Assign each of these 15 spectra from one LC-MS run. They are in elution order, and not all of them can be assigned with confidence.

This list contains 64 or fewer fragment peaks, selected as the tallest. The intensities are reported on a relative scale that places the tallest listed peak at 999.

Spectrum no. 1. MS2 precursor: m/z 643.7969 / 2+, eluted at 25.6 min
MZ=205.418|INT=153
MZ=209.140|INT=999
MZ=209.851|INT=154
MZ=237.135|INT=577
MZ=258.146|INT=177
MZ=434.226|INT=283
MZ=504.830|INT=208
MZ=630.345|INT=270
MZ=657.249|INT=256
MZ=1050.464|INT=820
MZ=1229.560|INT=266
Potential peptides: {"HVEMC(+57.02)PVGTEK": "probable"}
Mods: carbamidomethylation on C5; Organism: Mus musculus; Observed mass: 1285.579 Da; Cleavage: one end was not made by the enzyme
Fragment matches:
m/z 434.23: y4+
m/z 630.35: y6+ +PV
m/z 1050.46: y9+ +EMC(+57.02)
m/z 237.14: b2+ +HV
m/z 657.25: b5+ +EMC(+57.02)
m/z 258.15: y2-H2O+
m/z 209.14: a2+

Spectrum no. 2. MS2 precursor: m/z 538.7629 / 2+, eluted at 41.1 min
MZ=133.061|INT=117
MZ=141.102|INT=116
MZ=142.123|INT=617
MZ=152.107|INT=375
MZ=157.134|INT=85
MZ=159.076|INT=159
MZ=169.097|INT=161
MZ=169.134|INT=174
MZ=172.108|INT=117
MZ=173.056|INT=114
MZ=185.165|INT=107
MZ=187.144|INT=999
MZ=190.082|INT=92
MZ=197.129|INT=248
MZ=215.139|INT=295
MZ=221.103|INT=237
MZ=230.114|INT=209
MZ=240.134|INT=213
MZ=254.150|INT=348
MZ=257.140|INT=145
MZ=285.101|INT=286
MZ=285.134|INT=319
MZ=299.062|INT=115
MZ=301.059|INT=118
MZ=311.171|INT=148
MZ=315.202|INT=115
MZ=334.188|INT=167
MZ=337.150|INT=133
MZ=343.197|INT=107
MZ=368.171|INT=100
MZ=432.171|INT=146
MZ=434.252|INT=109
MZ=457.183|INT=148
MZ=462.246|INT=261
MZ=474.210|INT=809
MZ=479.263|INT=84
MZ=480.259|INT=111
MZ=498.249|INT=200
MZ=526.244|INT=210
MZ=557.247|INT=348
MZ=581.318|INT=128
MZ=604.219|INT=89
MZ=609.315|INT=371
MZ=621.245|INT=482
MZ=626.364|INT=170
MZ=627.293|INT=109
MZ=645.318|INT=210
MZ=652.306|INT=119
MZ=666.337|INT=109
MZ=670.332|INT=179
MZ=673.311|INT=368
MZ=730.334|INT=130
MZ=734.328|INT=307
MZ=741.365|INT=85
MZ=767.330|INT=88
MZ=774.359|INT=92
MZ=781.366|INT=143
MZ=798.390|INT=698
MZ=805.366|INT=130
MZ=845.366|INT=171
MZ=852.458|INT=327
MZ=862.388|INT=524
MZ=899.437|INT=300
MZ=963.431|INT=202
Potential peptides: {"LTGAIM(+15.99)HFGN": "confident"}
Mods: oxidation on M6; Organism: Mus musculus; Observed mass: 1075.511 Da; Cleavage: one end was not made by the enzyme
Fragment matches:
m/z 133.06: y1+ +N
m/z 190.08: y2+ +G
m/z 337.15: y3+ +F
m/z 474.21: y4+ +H
m/z 621.25: y5+ +M(+15.99)
m/z 734.33: y6+ +I
m/z 805.37: y7+ +A
m/z 862.39: y8+ +G
m/z 963.43: y9+ +T
m/z 215.14: b2+ +LT
m/z 343.20: b4+ +GA
m/z 173.06: y2-NH3+
m/z 457.18: y4-NH3+
m/z 557.25: y5-CH4SO+
m/z 604.22: y5-NH3+
m/z 670.33: y6-CH4SO+
m/z 741.37: y7-CH4SO+
m/z 798.39: y8-CH4SO+
m/z 845.37: y8-NH3+
m/z 899.44: y9-CH4SO+
m/z 197.13: b2-H2O+
m/z 254.15: b3-H2O+
m/z 187.14: a2+
m/z 315.20: a4+
m/z 230.11: int TGA
m/z 432.17: int M(+15.99)HF

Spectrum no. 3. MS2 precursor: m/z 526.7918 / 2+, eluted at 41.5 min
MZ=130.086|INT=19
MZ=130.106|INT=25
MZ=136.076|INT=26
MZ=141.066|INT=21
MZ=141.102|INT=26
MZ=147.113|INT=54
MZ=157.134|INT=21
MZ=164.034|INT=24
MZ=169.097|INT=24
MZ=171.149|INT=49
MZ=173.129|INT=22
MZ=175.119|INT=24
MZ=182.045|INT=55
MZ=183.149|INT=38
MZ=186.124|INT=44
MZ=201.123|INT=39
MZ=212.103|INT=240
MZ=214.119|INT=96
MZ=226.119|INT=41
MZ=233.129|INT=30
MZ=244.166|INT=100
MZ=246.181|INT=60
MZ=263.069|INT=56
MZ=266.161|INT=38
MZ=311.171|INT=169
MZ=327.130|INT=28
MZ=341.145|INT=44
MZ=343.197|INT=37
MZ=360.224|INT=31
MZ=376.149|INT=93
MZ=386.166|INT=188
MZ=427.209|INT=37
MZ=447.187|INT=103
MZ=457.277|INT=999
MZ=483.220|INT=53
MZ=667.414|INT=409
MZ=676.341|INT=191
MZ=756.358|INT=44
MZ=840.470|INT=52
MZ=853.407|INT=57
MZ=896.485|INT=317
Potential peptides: {"(+57.02)-VGGDPIPNVK": "likely"}
Observed mass: 1051.569 Da
Fragment matches:
m/z 147.11: y1+ +K
m/z 246.18: y2+ +V
m/z 360.22: y3+ +N
m/z 457.28: y4+ +P
m/z 667.41: y6+ +PI
m/z 896.49: y9+ +GGD
m/z 214.12: b2+ +(+57.02)-VG
m/z 386.17: b4+ +GD
m/z 483.22: b5+ +P
m/z 130.09: y1-NH3+
m/z 343.20: y3-NH3+
m/z 186.12: a2+
m/z 212.10: int PN
m/z 311.17: int PNV
m/z 327.13: int GGDP

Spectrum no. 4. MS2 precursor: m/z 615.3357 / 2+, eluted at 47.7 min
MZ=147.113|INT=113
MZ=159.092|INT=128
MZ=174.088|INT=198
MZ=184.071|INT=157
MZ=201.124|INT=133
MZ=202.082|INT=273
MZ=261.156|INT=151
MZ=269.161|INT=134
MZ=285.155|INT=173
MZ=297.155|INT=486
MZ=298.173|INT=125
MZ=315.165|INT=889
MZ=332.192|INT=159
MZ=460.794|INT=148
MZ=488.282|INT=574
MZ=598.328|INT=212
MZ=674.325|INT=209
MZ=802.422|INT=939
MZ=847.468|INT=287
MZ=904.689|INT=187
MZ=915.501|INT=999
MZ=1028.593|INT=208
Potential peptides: {"NSILWQK(+27.99)ANK": "probable"}
Mods: formylation on K7; Organism: Mus musculus; Observed mass: 1228.657 Da
Fragment matches:
m/z 147.11: y1+ +K
m/z 261.16: y2+ +N
m/z 332.19: y3+ +A
m/z 488.28: y4+ +K(+27.99)
m/z 802.42: y6+ +WQ
m/z 915.50: y7+ +L
m/z 1028.59: y8+ +I
m/z 202.08: b2+ +NS
m/z 315.17: b3+ +I
m/z 184.07: b2-H2O+
m/z 297.16: b3-H2O+
m/z 174.09: a2+
m/z 201.12: int SI
m/z 285.16: int QK(+27.99)
m/z 159.09: immonium W

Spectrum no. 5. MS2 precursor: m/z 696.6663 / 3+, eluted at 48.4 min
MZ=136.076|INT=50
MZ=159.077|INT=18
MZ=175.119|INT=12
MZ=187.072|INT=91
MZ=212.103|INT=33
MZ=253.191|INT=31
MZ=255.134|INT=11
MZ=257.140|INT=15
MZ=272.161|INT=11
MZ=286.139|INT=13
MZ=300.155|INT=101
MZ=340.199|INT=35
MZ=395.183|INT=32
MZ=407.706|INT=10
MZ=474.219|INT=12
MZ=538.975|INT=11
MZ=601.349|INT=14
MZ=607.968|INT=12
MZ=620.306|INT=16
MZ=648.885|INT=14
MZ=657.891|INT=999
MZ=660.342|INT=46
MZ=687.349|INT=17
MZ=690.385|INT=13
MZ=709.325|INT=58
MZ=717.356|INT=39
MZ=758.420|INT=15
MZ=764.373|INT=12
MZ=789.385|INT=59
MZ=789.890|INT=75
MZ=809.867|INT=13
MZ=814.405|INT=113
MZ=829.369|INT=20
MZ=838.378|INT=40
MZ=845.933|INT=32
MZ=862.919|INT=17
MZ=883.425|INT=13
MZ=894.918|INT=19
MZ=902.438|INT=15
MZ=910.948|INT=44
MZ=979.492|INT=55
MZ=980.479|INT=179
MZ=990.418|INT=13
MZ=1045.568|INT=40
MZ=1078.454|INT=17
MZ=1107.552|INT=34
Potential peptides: {"DALLGSNPNKPS(+79.97)PPSSPSSR": "confident"}
Mods: phosphorylation on S12; Organism: Mus musculus; Observed mass: 2086.977 Da
Fragment matches:
m/z 175.12: y1+ +R
m/z 620.31: y6+
m/z 717.36: y7+ +P
m/z 814.41: y8+ +P
m/z 407.71: y8++
m/z 1078.45: y10+ +PS(+79.97)
m/z 709.33: y13++ +PNK
m/z 809.87: y15++ +SN
m/z 838.38: y16++ +G
m/z 894.92: y17++ +L
m/z 187.07: b2+ +DA
m/z 300.16: b3+ +L
m/z 883.43: y9-H3PO4+
m/z 980.48: y10-H3PO4+
m/z 660.34: y13-H3PO4++
m/z 789.39: y16-H3PO4++
m/z 829.37: y16-H2O++
m/z 845.93: y17-H3PO4++
m/z 159.08: a2+
m/z 272.16: a3+
m/z 340.20: int PNK
m/z 789.89: y16-H3PO4++ isotope

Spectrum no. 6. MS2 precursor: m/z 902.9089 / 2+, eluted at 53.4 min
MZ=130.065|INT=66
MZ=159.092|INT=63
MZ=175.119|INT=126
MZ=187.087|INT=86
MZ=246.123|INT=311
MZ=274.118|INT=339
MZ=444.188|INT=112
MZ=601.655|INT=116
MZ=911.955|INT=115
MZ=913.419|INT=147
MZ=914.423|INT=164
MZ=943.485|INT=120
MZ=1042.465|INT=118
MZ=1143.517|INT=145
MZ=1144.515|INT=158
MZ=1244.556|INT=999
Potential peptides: {"SWSTVTTEC(+57.02)SK(+27.99)TSFR": "unlikely"}
Observed mass: 1803.803 Da
Fragment matches:
m/z 175.12: y1+ +R
m/z 913.42: y7+
m/z 1042.47: y8+ +E
m/z 1143.52: y9+ +T
m/z 1244.56: y10+ +T
m/z 274.12: b2+ +SW
m/z 444.19: b4-H2O+
m/z 246.12: a2+
m/z 159.09: immonium W
m/z 914.42: y7+ isotope
m/z 1144.52: y9+ isotope

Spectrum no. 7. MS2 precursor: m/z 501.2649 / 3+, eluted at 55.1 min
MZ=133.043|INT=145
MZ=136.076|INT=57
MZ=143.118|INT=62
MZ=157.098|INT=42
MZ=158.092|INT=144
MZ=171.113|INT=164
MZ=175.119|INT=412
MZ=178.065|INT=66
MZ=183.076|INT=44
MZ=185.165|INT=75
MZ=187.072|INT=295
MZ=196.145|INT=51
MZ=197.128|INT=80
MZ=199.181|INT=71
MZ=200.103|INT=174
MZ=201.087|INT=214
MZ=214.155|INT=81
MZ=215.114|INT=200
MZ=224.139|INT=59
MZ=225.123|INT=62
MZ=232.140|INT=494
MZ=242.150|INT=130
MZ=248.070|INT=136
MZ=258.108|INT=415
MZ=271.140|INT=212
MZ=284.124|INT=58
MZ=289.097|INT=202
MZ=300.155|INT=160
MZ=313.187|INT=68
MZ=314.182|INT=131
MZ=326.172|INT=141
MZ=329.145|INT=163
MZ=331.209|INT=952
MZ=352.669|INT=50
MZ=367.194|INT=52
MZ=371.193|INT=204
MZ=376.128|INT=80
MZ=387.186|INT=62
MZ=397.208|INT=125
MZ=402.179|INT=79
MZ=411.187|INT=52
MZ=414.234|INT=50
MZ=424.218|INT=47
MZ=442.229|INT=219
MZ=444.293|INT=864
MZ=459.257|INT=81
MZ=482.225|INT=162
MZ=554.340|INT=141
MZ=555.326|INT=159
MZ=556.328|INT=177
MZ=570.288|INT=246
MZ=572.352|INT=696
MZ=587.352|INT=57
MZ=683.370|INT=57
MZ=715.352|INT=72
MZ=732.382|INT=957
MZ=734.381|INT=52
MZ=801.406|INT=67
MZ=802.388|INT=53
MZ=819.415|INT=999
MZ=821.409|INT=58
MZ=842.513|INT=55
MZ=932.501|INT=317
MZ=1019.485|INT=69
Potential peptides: {"LGEAAQLSC(+57.02)QIVGR": "confident"}
Mods: carbamidomethylation on C9; Organism: Mus musculus; Observed mass: 1500.773 Da
Fragment matches:
m/z 175.12: y1+ +R
m/z 232.14: y2+ +G
m/z 331.21: y3+ +V
m/z 444.29: y4+ +I
m/z 572.35: y5+ +Q
m/z 732.38: y6+ +C(+57.02)
m/z 819.42: y7+ +S
m/z 932.50: y8+ +L
m/z 171.11: b2+ +LG
m/z 300.16: b3+ +E
m/z 371.19: b4+ +A
m/z 442.23: b5+ +A
m/z 570.29: b6+ +Q
m/z 683.37: b7+ +L
m/z 158.09: y1-NH3+
m/z 215.11: y2-NH3+
m/z 314.18: y3-NH3+
m/z 555.33: y5-NH3+
m/z 715.35: y6-NH3+
m/z 801.41: y7-H2O+
m/z 802.39: y7-NH3+
m/z 424.22: b5-H2O+
m/z 143.12: a2+
m/z 414.23: a5+
m/z 157.10: int VG
m/z 183.08: int EA-H2O
m/z 187.07: int GE
m/z 200.10: int AQ
m/z 201.09: int EA
m/z 214.16: int QL-CO
m/z 242.15: int QL
m/z 248.07: int SC(+57.02)
m/z 258.11: int GEA
m/z 271.14: int AAQ
m/z 289.10: int C(+57.02)Q
m/z 313.19: int AQL
m/z 329.15: int GEAA
m/z 376.13: int SC(+57.02)Q
m/z 402.18: int C(+57.02)QI
m/z 133.04: immonium C(cam)

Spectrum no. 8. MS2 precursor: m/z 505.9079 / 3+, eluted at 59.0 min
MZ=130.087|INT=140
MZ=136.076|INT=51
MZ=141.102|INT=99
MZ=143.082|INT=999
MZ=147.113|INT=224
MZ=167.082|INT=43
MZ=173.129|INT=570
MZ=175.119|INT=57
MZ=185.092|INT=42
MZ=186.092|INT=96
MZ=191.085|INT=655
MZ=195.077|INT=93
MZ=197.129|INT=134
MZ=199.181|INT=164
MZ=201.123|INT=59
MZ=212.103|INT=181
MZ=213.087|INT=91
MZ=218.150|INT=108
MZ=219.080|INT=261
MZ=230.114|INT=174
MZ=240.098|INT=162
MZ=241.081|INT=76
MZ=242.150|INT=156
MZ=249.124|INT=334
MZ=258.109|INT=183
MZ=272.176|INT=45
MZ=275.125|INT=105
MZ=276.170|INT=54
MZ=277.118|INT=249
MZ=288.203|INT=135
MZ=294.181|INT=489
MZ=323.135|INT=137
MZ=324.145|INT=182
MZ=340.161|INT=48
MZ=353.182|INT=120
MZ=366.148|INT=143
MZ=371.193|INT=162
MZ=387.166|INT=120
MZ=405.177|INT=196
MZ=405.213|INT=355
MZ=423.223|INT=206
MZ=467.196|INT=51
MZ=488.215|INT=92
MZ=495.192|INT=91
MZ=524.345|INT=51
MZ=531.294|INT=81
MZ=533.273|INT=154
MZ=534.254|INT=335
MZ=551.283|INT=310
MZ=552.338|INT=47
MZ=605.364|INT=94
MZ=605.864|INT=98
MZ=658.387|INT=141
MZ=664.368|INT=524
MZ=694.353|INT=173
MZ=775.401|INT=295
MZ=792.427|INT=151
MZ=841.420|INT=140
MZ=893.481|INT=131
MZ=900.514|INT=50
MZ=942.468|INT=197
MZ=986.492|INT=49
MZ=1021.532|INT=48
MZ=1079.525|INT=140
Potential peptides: {"SMFEQTQIQEFK": "confident"}
Mods: none; Observed mass: 1514.702 Da; Cleavage: one end was not made by the enzyme
Fragment matches:
m/z 147.11: y1+ +K
m/z 294.18: y2+ +F
m/z 423.22: y3+ +E
m/z 551.28: y4+ +Q
m/z 664.37: y5+ +I
m/z 792.43: y6+ +Q
m/z 893.48: y7+ +T
m/z 1021.53: y8+ +Q
m/z 219.08: b2+ +SM
m/z 366.15: b3+ +F
m/z 495.19: b4+ +E
m/z 130.09: y1-NH3+
m/z 276.17: y2-H2O+
m/z 405.21: y3-H2O+
m/z 533.27: y4-H2O+
m/z 534.25: y4-NH3+
m/z 775.40: y6-NH3+
m/z 191.09: a2+
m/z 467.20: a4+
m/z 353.18: int IQE-H2O
m/z 371.19: int IQE
m/z 387.17: int FEQ-H2O
m/z 405.18: int FEQ

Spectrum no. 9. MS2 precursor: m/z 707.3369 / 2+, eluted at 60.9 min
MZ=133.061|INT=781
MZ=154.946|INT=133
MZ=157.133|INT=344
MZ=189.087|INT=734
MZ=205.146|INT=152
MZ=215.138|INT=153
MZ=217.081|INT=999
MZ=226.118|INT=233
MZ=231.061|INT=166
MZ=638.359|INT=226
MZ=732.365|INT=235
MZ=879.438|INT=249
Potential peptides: {"SEAPPHIFSISDN": "probable"}
Mods: none; Observed mass: 1412.659 Da; Cleavage: one end was not made by the enzyme
Fragment matches:
m/z 133.06: y1+ +N
m/z 217.08: b2+ +SE
m/z 732.37: b7+
m/z 879.44: b8+ +F
m/z 231.06: y2-NH3+
m/z 189.09: a2+

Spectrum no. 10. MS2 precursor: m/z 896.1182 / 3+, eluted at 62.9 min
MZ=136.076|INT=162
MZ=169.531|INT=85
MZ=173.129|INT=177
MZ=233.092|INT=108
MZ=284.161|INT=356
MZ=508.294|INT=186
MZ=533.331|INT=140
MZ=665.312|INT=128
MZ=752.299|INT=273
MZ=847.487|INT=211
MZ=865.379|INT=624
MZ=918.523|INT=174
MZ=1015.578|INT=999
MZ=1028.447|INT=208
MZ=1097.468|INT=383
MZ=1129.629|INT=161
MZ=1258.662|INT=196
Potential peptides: {"NAAHEDGGIYSLTVENPAGTK(+27.99)TVSVK": "possible"}
Observed mass: 2685.333 Da
Fragment matches:
m/z 533.33: y5+
m/z 847.49: y8+ +GTK(+27.99)
m/z 918.52: y9+ +A
m/z 1015.58: y10+ +P
m/z 508.29: y10++
m/z 1129.63: y11+ +N
m/z 1258.66: y12+ +E
m/z 752.30: b8+
m/z 865.38: b9+ +I
m/z 1028.45: b10+ +Y
m/z 665.31: b13++ +SLT
m/z 1097.47: b11-H2O+
m/z 136.08: immonium Y

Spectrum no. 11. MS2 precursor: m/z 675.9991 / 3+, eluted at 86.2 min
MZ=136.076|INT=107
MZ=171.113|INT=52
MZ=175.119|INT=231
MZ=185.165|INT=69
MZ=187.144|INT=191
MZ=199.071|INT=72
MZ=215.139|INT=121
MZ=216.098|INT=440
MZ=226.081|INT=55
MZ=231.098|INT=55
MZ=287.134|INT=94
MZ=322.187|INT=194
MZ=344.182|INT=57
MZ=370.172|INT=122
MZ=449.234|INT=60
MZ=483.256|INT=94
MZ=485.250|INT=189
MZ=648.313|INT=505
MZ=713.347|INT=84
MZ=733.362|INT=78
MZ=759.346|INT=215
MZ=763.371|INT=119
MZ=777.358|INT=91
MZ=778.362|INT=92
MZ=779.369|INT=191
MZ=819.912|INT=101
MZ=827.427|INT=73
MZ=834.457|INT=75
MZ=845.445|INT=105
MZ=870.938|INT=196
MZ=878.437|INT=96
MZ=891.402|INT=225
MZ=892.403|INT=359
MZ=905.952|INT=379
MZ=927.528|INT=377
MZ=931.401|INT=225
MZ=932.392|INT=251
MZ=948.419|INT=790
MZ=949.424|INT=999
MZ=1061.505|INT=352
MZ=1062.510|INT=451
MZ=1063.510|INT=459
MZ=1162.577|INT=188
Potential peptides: {"TNATITELVIGNEYYFR plus a sodium ion in place of a proton (+21.982 Da), site not determined": "probable"}
Organism: Mus musculus; Observed mass: 2024.975 Da
Fragment matches:
m/z 175.12: y1+ +R
m/z 322.19: y2+ +F
m/z 485.25: y3+ +Y
m/z 648.31: y4+ +Y
m/z 777.36: y5+ +E
m/z 891.40: y6+ +N
m/z 948.42: y7+ +G
m/z 1061.51: y8+ +I
m/z 763.37: y12++
m/z 819.91: y13++ +I
m/z 905.95: y15++ +AT
m/z 216.10: b2+ +TN
m/z 287.13: b3+ +A
m/z 759.35: y5-H2O+
m/z 931.40: y7-NH3+
m/z 199.07: b2-NH3+
m/z 370.17: b4-H2O+
m/z 483.26: b5-H2O+
m/z 171.11: int IG
m/z 187.14: int TI-CO
m/z 215.14: int TI
m/z 136.08: immonium Y
m/z 778.36: y5+ isotope
m/z 1062.51: y8+ isotope
m/z 1063.51: y8+ 2nd isotope

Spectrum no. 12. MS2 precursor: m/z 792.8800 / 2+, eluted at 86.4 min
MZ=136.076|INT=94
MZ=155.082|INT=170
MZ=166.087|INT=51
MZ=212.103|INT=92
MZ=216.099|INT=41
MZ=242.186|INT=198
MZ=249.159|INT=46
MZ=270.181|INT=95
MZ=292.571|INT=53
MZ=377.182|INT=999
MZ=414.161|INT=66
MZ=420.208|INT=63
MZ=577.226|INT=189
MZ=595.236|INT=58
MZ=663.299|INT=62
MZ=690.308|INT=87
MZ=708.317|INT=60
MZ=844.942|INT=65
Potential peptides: {"TDSGAYILTATNPGGF": "probable"}
Mods: none; Organism: Mus musculus; Observed mass: 1583.745 Da; Cleavage: one end was not made by the enzyme
Fragment matches:
m/z 166.09: y1+ +F
m/z 377.18: y4+ +PGG
m/z 663.30: y7+ +ATN
m/z 595.24: b6+
m/z 708.32: b7+ +I
m/z 414.16: b5-H2O+
m/z 577.23: b6-H2O+
m/z 690.31: b7-H2O+
m/z 155.08: int PG
m/z 212.10: int NP
m/z 216.10: int TN
m/z 136.08: immonium Y

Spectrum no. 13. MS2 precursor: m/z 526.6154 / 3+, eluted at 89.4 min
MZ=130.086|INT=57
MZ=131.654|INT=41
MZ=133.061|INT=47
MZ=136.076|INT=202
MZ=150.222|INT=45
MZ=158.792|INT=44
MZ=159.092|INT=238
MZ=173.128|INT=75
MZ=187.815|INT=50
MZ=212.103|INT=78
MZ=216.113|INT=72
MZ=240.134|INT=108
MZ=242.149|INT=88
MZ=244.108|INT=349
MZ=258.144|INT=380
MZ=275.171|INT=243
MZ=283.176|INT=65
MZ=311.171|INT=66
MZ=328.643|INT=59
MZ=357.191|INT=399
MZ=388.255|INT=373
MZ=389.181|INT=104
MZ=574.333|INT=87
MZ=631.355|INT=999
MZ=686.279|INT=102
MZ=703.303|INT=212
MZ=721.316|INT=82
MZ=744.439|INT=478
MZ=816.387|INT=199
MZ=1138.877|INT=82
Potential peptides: {"AGTVDYNILGWLQK": "probable"}
Mods: none; Organism: Mus musculus; Observed mass: 1576.824 Da; Cleavage: one end was not made by the enzyme
Fragment matches:
m/z 275.17: y2+ +QK
m/z 388.26: y3+ +L
m/z 574.33: y4+ +W
m/z 631.36: y5+ +G
m/z 744.44: y6+ +L
m/z 721.32: b7+
m/z 130.09: y1-NH3+
m/z 258.14: y2-NH3+
m/z 212.10: b3-H2O+
m/z 311.17: b4-H2O+
m/z 703.30: b7-H2O+
m/z 816.39: b8-H2O+
m/z 216.11: int GW-CO
m/z 242.15: int LQ
m/z 244.11: int GW
m/z 357.19: int LGW
m/z 136.08: immonium Y
m/z 159.09: immonium W

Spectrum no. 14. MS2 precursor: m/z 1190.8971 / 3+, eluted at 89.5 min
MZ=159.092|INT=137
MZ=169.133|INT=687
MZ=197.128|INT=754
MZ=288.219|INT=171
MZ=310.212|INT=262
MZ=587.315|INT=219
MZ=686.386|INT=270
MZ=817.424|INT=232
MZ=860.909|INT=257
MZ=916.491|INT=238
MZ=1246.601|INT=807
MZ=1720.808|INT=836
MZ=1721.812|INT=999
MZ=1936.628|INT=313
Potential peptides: {"PVIYNVTSDGMSLTWDAPVYDGGSEVTGFHVEK": "probable"}
Mods: none; Organism: Mus musculus; Observed mass: 3569.669 Da
Fragment matches:
m/z 817.42: y7+
m/z 916.49: y8+ +V
m/z 1246.60: y12+
m/z 1720.81: y16+
m/z 860.91: y16++
m/z 197.13: b2+ +PV
m/z 310.21: b3+ +I
m/z 587.32: b5+ +YN
m/z 686.39: b6+ +V
m/z 169.13: a2+
m/z 159.09: immonium W
m/z 1721.81: y16+ isotope

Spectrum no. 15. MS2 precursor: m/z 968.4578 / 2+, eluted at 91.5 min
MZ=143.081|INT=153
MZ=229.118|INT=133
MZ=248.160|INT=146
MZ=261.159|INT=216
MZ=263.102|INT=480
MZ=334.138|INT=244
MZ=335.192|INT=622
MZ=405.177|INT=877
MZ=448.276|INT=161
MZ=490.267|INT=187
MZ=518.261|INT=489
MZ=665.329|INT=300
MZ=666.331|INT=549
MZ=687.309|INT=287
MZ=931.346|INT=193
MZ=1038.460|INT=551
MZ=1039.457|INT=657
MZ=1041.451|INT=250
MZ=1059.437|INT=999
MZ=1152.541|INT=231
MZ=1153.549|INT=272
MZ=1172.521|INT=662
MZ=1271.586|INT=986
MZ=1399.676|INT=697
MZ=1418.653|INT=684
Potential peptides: {"AAFDIFVLGAEDGC(+57.02)ISTK with a sodium ion in place of a proton (+21.982 Da); the site is not settled": "probable"}
Organism: Mus musculus; Observed mass: 1934.901 Da
Fragment matches:
m/z 248.16: y2+ +TK
m/z 335.19: y3+ +S
m/z 448.28: y4+ +I
m/z 1059.44: y10+
m/z 1172.52: y11+ +L
m/z 1418.65: y13+ +FV
m/z 143.08: b2+ +AA
m/z 405.18: b4+ +FD
m/z 518.26: b5+ +I
m/z 665.33: b6+ +F
m/z 1271.59: b12+
m/z 490.27: a5+
m/z 229.12: int DI
m/z 261.16: int IF
m/z 263.10: int FD
m/z 334.14: int AFD

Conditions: Sampled organism(s): Mus musculus. Laser microdissection of type I and II soleus fiber sarcoplasm; formic acid lysis, reduction/alkylation, tryptic digestion; ~200 ng peptides on UltiMate 3000 nano LC coupled to Q Exactive, label-free DDA; Mascot search, spectral counting. Recorded for this sample: material: soleus muscle fiber sarcoplasm, laser-microdissected; extract: tryptic digest. Digestion enzyme: trypsin. MS/MS acquired on Q Exactive.